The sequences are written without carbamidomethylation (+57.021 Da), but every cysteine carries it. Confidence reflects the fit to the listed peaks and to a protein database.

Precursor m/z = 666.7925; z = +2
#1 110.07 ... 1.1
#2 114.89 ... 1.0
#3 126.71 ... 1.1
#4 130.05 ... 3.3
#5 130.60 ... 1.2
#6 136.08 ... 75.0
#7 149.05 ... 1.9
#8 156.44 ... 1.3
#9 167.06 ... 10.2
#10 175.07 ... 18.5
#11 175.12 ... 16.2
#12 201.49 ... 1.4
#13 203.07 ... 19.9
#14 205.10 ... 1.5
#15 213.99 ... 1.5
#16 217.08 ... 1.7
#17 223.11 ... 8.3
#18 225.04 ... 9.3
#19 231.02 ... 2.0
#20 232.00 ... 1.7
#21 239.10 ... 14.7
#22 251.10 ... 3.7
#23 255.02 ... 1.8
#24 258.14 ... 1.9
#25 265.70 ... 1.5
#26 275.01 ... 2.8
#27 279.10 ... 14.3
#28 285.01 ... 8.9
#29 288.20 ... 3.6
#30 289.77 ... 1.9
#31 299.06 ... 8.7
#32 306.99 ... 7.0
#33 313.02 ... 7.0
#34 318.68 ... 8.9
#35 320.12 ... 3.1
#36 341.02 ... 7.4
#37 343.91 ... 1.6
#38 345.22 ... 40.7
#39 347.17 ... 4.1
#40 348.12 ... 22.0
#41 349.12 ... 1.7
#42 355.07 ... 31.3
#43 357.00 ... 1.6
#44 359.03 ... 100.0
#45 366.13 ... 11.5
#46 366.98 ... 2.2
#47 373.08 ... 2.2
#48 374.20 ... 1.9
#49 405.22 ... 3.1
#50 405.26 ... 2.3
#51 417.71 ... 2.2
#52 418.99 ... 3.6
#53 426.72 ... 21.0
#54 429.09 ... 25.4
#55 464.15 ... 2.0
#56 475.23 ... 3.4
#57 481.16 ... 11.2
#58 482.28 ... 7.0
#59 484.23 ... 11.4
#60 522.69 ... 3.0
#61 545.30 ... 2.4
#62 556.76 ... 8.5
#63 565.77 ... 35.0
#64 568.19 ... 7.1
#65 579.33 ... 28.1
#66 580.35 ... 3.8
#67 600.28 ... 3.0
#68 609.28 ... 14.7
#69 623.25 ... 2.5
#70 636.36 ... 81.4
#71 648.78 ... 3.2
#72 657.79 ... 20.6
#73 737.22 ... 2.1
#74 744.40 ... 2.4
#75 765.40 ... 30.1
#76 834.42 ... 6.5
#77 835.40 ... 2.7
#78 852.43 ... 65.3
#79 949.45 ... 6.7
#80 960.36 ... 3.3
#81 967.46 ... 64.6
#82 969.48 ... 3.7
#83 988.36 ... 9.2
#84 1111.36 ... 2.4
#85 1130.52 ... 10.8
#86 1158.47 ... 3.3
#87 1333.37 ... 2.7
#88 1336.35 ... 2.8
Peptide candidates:
- DSYDSEGPHGLR: 0.99
Modified residues: none; Calculated mass: 1331.5742 Da; Protein: Gamma-glutamylaminecyclotransferase (GGACT, Q9BVM4); Neutral mass: 1331.570 Da; Order taken from the database: none
Labelled peaks: 110.07 = imm. H; 136.08 = imm. Y; 175.07 = a2; 175.12 = y1; 203.07 = b2; 217.08 = internal SE; 223.11 = internal SY-CO; 251.10 = internal SY; 279.10 = internal YD; 288.20 = y2; 318.68 = y6++; 345.22 = y3; 348.12 = b3-H2O; 366.13 = b3; 374.20 = y7-H2O++; 417.71 = y8-H2O++; 426.72 = y8++; 475.23 = y9-H2O++; 481.16 = b4; 482.28 = y4; 484.23 = y9++; 556.76 = y10-H2O++; 565.77 = y10++; 568.19 = b5; 579.33 = y5; 600.28 = y11-H2O++; 609.28 = y11++; 636.36 = y6; 657.79 = parent-H2O++; 765.40 = y7; 834.42 = y8-H2O; 835.40 = y8-NH3; 852.43 = y8; 949.45 = y9-H2O; 960.36 = a9; 967.46 = y9; 988.36 = b9; 1130.52 = y10; 1158.47 = b11

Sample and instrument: This one is from Homo sapiens. Spectra were acquired by HCD fragmentation.